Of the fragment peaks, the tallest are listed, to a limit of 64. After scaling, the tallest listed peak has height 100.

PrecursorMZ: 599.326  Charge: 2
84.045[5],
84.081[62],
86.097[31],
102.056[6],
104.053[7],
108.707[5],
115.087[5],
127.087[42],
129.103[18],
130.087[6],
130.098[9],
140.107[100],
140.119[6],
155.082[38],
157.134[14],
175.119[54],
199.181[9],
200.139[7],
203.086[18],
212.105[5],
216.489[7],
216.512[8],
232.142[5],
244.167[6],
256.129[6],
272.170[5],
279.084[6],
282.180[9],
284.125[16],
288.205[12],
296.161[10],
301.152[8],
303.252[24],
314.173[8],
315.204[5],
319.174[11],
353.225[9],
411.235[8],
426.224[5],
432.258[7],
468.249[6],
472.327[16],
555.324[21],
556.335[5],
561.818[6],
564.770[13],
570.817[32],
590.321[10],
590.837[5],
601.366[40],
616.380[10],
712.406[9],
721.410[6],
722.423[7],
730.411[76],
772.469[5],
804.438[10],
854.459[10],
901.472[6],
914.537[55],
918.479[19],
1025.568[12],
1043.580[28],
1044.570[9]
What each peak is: 84.045 -> immonium E-H2O, 86.097 -> immonium L/I, 102.056 -> immonium E, 127.087 -> a2+, 155.082 -> b2+, 175.119 -> y1+, 256.129 -> a3+, 284.125 -> b3+, 288.205 -> y2+, 296.161 -> int(EK(+56.03)-H2O), 314.173 -> int(EK(+56.03)), 468.249 -> b4+, 472.327 -> y3+, 561.818 -> y8-H2O++, 570.817 -> y8++, 590.321 -> parent-H2O++, 601.366 -> y4+, 712.406 -> y5-H2O+, 730.411 -> y5+, 914.537 -> y6+, 1025.568 -> y7-H2O+, 1043.580 -> y7+
Peptide call: GPEK(+56.03)EEK(+56.03)LR (high, 90%)
Modified residues: propionylation on K4 and propionylation on K7
Theoretical neutral mass: 1196.6401 Da
Matched intensity: 50%
Protein match: Nicotinamide N-methyltransferase (NNMT, P40261)
Position in protein: 124-132
Observed mass: 1196.637 Da
Stretches of unproven order: none

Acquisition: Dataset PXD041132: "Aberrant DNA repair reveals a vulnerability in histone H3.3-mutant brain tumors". The material is from Homo sapiens. Total extracts run on SDS-PAGE; histone and SNAP-H3.3 bands excised, propionylated, trypsin digested, C8 StageTip cleaned; C18 nanoLC 50-min gradient, Q Exactive HF DDA top10. Sample details: strain: U2OS; material: cells (histone gel bands from total extract). The digest was prepared with trypsin. MS2 spectra: HCD, acquired on Q Exactive HF.